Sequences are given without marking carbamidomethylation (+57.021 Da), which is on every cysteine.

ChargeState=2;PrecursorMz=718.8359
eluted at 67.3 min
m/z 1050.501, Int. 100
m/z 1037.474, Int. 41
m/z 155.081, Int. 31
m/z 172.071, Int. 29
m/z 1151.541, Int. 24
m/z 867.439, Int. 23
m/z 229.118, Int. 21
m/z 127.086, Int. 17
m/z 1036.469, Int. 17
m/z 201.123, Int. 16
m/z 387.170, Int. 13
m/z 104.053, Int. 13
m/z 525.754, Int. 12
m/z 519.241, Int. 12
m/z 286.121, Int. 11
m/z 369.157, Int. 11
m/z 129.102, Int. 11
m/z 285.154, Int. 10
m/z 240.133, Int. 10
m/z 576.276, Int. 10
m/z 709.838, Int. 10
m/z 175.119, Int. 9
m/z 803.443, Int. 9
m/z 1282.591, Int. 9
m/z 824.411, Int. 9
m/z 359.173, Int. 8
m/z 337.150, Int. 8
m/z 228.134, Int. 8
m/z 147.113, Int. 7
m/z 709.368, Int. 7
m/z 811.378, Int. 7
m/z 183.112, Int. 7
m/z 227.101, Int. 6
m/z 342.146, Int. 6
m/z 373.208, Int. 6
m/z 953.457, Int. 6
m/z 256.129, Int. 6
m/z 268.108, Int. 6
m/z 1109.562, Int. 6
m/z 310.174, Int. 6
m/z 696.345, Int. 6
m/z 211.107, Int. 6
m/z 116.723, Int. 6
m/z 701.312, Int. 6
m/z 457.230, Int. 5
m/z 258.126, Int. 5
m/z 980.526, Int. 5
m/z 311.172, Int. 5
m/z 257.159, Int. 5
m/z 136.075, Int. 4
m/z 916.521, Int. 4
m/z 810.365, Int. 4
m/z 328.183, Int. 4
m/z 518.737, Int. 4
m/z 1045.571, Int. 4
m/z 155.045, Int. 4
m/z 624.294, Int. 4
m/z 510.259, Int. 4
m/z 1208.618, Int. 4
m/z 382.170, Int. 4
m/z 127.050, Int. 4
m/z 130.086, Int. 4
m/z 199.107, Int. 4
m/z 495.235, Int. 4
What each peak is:
* 1050.501 = y8
* 155.081 = b2
* 1151.541 = y9
* 127.086 = a2
* 387.170 = b4
* 104.053 = Imm-M
* 525.754 = y8^2
* 286.121 = b3
* 369.157 = b4-H2O
* 576.276 = y9^2
* 709.838 = parent-H2O^2
* 175.119 = y1
* 1282.591 = y10
* 824.411 = y6
* 359.173 = a4
* 227.101 = internal PE
* 953.457 = y7
* 268.108 = b3-H2O
* 696.345 = y5
* 258.126 = a3
* 136.075 = Imm-Y
* 199.107 = internal TP
Putative peptide: GPMTPEQYNMLR [0.99]
Mods: none
Formula: C61H97N17O19S2
Calculated monoisotopic mass: 1435.6588 Da
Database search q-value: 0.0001
Measured neutral mass: 1435.657 Da
Stretches of unproven order: G1-P2, Y8-L11

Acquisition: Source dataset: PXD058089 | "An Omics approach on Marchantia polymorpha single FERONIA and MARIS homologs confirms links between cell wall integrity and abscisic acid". Sample source (organism): Marchantia polymorpha. Recorded for this sample: run type: fraction series; material: thallus with rhizoids; pooled conditions: Tak-1, Tak-2, Mpfer-1, Mpmri-1; extract: strong cation exchange fractionation; fraction: SCX fraction 7. The protease here was trypsin. Instrument = Q Exactive Plus; fragmentation = HCD.